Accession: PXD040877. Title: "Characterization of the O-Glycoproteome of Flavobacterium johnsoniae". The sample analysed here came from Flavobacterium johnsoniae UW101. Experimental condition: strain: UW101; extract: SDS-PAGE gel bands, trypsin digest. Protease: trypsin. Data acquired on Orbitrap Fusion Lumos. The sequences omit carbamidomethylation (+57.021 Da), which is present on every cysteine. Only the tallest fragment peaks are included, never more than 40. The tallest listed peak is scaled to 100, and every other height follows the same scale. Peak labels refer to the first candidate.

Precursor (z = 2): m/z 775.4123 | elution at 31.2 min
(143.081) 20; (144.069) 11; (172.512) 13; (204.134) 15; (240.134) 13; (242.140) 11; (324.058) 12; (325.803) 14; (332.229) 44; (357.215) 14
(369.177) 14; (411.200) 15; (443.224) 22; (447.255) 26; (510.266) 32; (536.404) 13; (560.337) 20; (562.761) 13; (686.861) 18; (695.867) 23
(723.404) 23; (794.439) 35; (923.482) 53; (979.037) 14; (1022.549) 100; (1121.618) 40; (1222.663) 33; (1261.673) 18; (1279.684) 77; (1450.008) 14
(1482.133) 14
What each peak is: y2 = 204.134 | y3 = 332.229 | y4 = 447.255 | y5 = 560.337 | y6 = 723.404 | y7 = 794.439 | y8 = 923.482 | y9 = 1022.549 | y10 = 1121.618 | y11 = 1222.663 | y12 = 1279.684 | b2 = 143.081 | y12-H2O = 1261.673 | y13-NH3++ = 695.867 | b5-H2O = 411.200 | b6-H2O = 510.266 | internal LDK = 357.215
Call: AAQGTVVEAYLDKGK, probability 99%
Modifications: none
Calculated mass: 1548.8148 Da
Error: -3.0 ppm
Bonds covered: 12 of 14
Source protein: Translation initiation factor IF-2 (infB, A5FJF9)
Protein's organism: Flavobacterium johnsoniae